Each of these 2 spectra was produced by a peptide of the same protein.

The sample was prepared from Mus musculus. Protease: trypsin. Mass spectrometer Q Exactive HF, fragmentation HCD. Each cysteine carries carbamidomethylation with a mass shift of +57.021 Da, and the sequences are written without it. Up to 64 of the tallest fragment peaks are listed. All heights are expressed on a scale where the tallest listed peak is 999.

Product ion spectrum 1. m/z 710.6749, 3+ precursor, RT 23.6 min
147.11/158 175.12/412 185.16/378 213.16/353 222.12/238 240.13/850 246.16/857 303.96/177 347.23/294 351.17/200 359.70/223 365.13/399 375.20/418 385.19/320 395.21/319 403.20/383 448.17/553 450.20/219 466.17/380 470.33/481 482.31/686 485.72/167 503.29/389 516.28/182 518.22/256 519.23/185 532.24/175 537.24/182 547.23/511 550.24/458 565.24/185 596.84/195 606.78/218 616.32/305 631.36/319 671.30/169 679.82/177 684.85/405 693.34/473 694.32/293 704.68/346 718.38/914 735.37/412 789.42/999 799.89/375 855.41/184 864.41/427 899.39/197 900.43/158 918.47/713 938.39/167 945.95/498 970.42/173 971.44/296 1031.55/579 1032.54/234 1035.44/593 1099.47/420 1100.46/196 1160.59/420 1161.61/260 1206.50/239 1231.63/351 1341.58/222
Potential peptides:
1. [-17.0265]-QKYEETHAELEASQKEAR (almost certain)
Assigned peaks: {"y1": 175.12, "y2": 246.16, "y3": 375.20, "y4": 503.29, "y5": 631.36, "y6": 718.38, "y6^2": 359.70, "y7": 789.42, "y7^2": 395.21, "y8": 918.47, "y9": 1031.55, "y9^2": 516.28, "y10": 1160.59, "y11": 1231.63, "y11^2": 616.32, "y12^2": 684.85, "y13^2": 735.37, "y14^2": 799.89, "y15^2": 864.41, "y16^2": 945.95, "b2": 240.13, "b3": 403.20, "b4": 532.24, "b7": 899.39, "b7^2": 450.20, "b8": 970.42, "b8^2": 485.72, "b9": 1099.47, "b9^2": 550.24, "b10^2": 606.78, "b11": 1341.58, "b11^2": 671.30, "y15-H2O^2": 855.41, "b2-H2O": 222.12, "b3-H2O": 385.19, "precursor-H2O^3": 704.68}

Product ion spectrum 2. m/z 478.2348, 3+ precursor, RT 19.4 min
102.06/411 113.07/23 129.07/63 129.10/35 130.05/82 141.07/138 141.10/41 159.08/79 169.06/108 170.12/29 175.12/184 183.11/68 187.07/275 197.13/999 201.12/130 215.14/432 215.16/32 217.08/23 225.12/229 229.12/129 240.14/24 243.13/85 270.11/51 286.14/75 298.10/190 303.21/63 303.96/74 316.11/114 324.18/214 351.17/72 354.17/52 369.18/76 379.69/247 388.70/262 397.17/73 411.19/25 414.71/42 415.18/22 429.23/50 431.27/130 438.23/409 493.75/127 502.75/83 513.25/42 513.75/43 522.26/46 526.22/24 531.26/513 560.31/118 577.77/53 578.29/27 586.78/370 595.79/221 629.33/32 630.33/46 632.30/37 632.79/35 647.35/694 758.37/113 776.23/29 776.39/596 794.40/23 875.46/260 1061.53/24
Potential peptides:
1. ELEGEVESEQKR (almost certain)
Assigned peaks: {"y1": 175.12, "y2": 303.21, "y3": 431.27, "y4": 560.31, "y5": 647.35, "y5^2": 324.18, "y6": 776.39, "y6^2": 388.70, "y7": 875.46, "y7^2": 438.23, "y8^2": 502.75, "y9": 1061.53, "y9^2": 531.26, "y10^2": 595.79, "b2": 243.13, "y5-H2O": 629.33, "y6-H2O": 758.37, "y6-H2O^2": 379.69, "y7-H2O^2": 429.23, "y8-H2O^2": 493.75, "y9-H2O^2": 522.26, "y10-H2O^2": 586.78, "b2-H2O": 225.12, "b3-H2O": 354.17, "b4-H2O": 411.19, "a1": 102.06, "a2": 215.14, "int. EG-CO": 159.08, "int. EG-H2O": 169.06, "int. EG": 187.07, "int. EV-CO": 201.12, "int. ES": 217.08, "int. EV": 229.12, "int. GEV": 286.14, "int. EGE-H2O": 298.10, "int. EGE": 316.11, "int. EGEV": 415.18}

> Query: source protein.
Myosin-2 (Myh2, G3UW82).